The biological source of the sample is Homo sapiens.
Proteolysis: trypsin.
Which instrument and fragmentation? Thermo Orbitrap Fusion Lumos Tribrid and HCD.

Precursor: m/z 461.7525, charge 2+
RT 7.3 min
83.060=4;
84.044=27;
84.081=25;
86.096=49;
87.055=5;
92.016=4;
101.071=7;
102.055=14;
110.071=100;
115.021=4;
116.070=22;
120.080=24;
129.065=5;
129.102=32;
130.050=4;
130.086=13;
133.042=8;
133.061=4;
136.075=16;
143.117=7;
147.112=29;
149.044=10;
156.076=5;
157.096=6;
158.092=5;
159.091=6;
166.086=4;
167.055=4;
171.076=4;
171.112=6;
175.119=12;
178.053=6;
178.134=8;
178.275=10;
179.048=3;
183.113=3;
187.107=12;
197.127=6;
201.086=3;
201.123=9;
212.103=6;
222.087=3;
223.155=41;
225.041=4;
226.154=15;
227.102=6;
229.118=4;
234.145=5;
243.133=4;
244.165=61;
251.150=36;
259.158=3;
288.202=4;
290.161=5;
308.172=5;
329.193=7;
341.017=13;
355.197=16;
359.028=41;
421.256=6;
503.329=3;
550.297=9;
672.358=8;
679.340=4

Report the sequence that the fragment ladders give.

From precursor m/z 461.7525 and charge 2+, the neutral mass comes to 921.490 Da.

y ladder from the C-terminus, baseline water + proton = 19.018:
y1 147.112: +128.094 = K
y2 244.165: +97.053 = P
y? 672.358: +428.193 = a stretch of undetermined residues
Step from the last y ion to MH+: 250.14 = a gap consistent with H + L/I

We read the b series from the N-terminus, starting from a proton (1.007):
b2 251.150: +250.143 = a gap consistent with H + L/I
b3 308.172: +57.022 = G
b4 421.256: +113.084 = L/I
b5 550.297: +129.041 = E
b6 679.340: +129.043 = E
Step from the last b ion to MH+ less water: 225.15 = a gap consistent with K + P

Reading, N- to C-terminus: (250.143 Da)GLEEPK (unresolved stretches are given as masses). Leu and Ile weigh the same, so both are written L.

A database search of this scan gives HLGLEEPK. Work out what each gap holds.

HL weighs 250.143, for the gap of 250.143.
The whole peptide comes to 921.492 Da, against 921.490 measured.

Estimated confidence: 0.99
Peak assignments:
84.044 Imm-E-H2O
84.081 Imm-K-NH3
86.096 Imm-L/I
102.055 Imm-E
110.071 Imm-H
129.102 y1-H2O
130.086 y1-NH3
143.117 internal-LG-CO
147.112 y1
171.112 internal-LG
223.155 a2
226.154 y2-H2O
227.102 internal-EP
243.133 internal-LE
244.165 y2
251.150 b2
290.161 b3-H2O
308.172 b3
355.197 y3-H2O
421.256 b4
550.297 b5
672.358 y6
679.340 b6